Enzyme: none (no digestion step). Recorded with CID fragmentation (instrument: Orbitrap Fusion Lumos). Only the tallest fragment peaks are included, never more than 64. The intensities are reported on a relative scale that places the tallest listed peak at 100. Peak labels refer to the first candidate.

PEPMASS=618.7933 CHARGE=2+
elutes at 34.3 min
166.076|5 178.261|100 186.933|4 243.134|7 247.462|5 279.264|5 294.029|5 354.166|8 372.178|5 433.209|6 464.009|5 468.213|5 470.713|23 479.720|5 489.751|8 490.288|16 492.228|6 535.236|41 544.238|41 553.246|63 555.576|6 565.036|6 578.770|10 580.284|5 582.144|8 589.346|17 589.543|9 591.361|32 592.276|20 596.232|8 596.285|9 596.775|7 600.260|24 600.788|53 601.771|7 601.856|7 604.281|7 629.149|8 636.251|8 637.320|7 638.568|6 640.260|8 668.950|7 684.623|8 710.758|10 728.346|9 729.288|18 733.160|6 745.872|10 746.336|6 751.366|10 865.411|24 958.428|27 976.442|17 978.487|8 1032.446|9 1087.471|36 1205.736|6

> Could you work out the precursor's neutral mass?
1235.572 Da = 2 × (m/z − 1.00728).

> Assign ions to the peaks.
- b9^2+, 553.246
- b9-18^2+, 544.238
- b9-18, 1087.471
- b8-18, 958.428
- y7, 865.411
- b5, 600.260
- b6-18, 729.288
- b8, 976.442
- y4, 490.288
- y6, 751.366
- y8, 978.487
- b3-18, 354.166
- y8^2+, 489.751
- y5, 637.320
- y2-18, 243.134
- y7^2+, 433.209
- b3, 372.178
- b4-18, 468.213
- b8-18^2+, 479.720

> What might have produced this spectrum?
EEINNM[Oxidation]KTEL
Reliability: firm

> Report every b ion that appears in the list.
b3, b5, b8 and b9.

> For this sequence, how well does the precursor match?
The error is +1.4 ppm, given a calculated m/z of 618.7925.